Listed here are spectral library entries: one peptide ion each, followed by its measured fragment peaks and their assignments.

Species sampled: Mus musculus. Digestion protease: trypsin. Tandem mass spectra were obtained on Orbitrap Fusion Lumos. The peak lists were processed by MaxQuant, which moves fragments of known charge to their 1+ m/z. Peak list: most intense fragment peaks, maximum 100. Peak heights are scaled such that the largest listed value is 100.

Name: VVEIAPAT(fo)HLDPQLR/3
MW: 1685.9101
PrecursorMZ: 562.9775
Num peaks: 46
159.076 2
171.149 45 a2+
187.071 2
197.129 2
199.144 20 b2+
201.123 1
215.139 2 internal EI-CO
243.133 1 internal EI
244.951 1
287.826 1
319.196 1
324.197 1
325.058 1
325.185 1
327.425 1
328.186 8 b3+
351.194 2
392.544 2
413.238 1 internal VEIA
428.364 1
475.003 2
495.261 2 y8-H2O++
513.314 26 y4+
537.266 1
556.301 2
596.979 1
628.342 5 y5+
663.311 1 internal PAT(fo)HLD
663.418 4
701.382 12
734.346 3
741.425 4 y6+
859.543 3
861.548 1
878.490 1 y7+
939.403 1
974.055 1
976.469 7
993.750 1
1007.530 2 y8+
1175.614 100 y10+
1246.653 50 y11+
1359.734 24 y12+
1470.768 26 y13-H2O+
1488.779 100 y13+
1587.847 6 y14+
Probability: 90%

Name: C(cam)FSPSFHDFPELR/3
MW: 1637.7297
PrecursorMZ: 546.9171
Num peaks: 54
110.071 3 immonium H
112.657 1
120.081 11 immonium F
121.770 1
129.102 3
133.043 2 a1+
135.452 1
136.076 1
141.102 4
158.839 2
166.973 2
175.120 2 y1+
181.037 2
187.542 2
189.102 2
205.749 2
230.268 2
263.085 4
280.111 36 a2+
288.203 9 y2+
308.106 9 b2+
308.509 2
395.139 2 b3+
453.763 4
454.265 5
489.719 5
514.297 8 y4+
524.237 2
525.219 4
538.716 4
574.784 4
606.831 2
641.806 2
657.317 6 y11-H2O++
661.370 9 y5+
671.278 4
708.384 2
739.855 12 y12++
776.394 14 y6+
818.148 2
831.408 2
867.345 7
867.716 2
908.342 2
913.450 8 y7+
957.402 3
1028.539 12
1099.574 26
1147.557 2 y9+
1244.606 52 y10+
1331.637 100 y11+
1501.728 2
1607.849 2
1620.718 30
Probability: 99%

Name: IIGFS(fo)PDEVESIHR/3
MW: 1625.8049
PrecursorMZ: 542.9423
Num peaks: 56
120.081 5 immonium F
129.102 2
136.075 5
173.128 1 internal SI-CO
175.118 5 y1+
177.102 6 internal GF-CO
178.295 1
185.164 2
189.087 1 internal ES-CO
199.180 43 a2+
201.123 2 internal SI
205.097 5 internal GF
215.139 1
217.083 1 internal ES
227.175 15 b2+
243.133 1
274.120 1
310.101 1
312.177 5 y2+
320.123 7 internal GFS(fo)
381.679 1
382.176 2
425.262 2 y3+
512.294 10 y4+
520.679 1
550.307 1
556.228 1
580.766 1
595.274 1
598.781 3 y10++
600.347 2
604.318 4
641.336 18 y5+
652.304 7
672.315 2 y11++
678.312 1
707.842 1
734.392 4
740.406 11 y6+
764.395 5
780.362 2
869.438 1 y7+
869.519 1
899.475 1
984.472 5 y8+
987.578 1
1054.366 10
1081.525 71 y9+
1084.636 19
1178.543 31 y10-H2O+
1196.550 9 y10+
1228.918 1
1400.642 100 y12+
1409.636 11
1513.725 28 y13+
1627.809 26
Probability: 90%

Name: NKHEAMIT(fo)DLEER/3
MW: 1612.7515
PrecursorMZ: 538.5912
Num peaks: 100
110.071 2 immonium H
120.080 2
129.102 13
136.075 2
147.113 2
175.119 7 y1+
183.113 5
183.149 15
199.180 1
201.123 5
211.144 8
217.136 4 internal MI-CO
245.131 2 internal MI
255.126 1 b4++
275.080 1
276.647 1
288.202 2
301.059 2
304.161 10 y2+
312.151 2
340.186 2
347.186 3
362.194 1 b3-H2O+
415.193 1 y3-H2O+
425.152 3
433.203 23 y3+
469.191 1
506.105 2
511.197 2
521.182 3
523.258 2
530.218 3
531.288 3
533.587 4
540.263 3
546.287 22 y4+
580.282 21 b5+
588.276 1
606.282 7
618.297 1
625.291 6
629.312 2
635.324 19
648.346 4
661.314 28 y5+
663.319 10
675.824 1
683.328 4 a6+
693.833 5
694.295 2 b6-NH3+
694.353 5
711.323 56 b6+
736.336 7
743.336 6
744.351 8
748.408 9
762.364 3
772.345 54 y6-H2O+
772.876 2
779.387 3
790.356 60 y6+
793.378 12
796.412 30 a7+
804.387 2
824.406 27 b7+
833.400 3
841.420 2
847.365 2
849.430 5
857.434 2
864.375 6
865.377 31
887.469 3
903.440 36 y7+
907.443 8
929.515 3
942.470 3
991.481 2
1005.480 4
1022.476 2
1034.480 7 y8+
1068.476 23 b9+
1079.528 3
1181.559 5 b10+
1216.588 5
1244.656 9
1355.687 6
1368.652 4
1371.616 5 y11+
1373.700 48
1430.650 4
1484.775 2
1501.794 23
1502.671 18
1525.724 6
1543.739 8
1578.754 3
1596.739 6
1613.754 100 precursor+
1614.876 24
Probability: 90%